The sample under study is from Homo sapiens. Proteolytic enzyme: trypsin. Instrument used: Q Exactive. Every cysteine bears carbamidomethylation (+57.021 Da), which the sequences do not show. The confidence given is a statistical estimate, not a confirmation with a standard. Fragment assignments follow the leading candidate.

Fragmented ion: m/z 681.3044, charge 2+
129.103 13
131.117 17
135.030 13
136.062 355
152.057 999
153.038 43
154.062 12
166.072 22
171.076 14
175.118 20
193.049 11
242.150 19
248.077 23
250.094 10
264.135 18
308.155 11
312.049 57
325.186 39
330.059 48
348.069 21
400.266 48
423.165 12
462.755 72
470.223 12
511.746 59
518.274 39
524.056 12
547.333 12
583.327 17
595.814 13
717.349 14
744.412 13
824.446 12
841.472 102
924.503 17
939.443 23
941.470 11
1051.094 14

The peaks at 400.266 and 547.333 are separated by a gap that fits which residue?
Subtraction gives 147.067, which matches the residue mass of phenylalanine (F) (147.068).

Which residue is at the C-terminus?
It is arginine (R).

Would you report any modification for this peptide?
Modified: yes (phosphorylation on T3 and phosphorylation on T6).

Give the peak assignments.
175.118 (y1 +R) | 400.266 (y3 +PK) | 547.333 (y4 +F) | 939.443 (y7 +PNT[Phospho]) | 470.223 (y7²⁺) | 242.150 (b2 +LQ) | 423.165 (b3 +T[Phospho]) | 744.412 (y6-H3PO4) | 841.472 (y7-H3PO4) | 511.746 (y8-H3PO4²⁺) | 325.186 (b3-H3PO4)

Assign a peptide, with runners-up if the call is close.
- LQT[Phospho]PNT[Phospho]FPKR (very high, 99%)

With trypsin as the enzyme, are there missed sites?
Missed cleavages: 1; C-terminal to K9.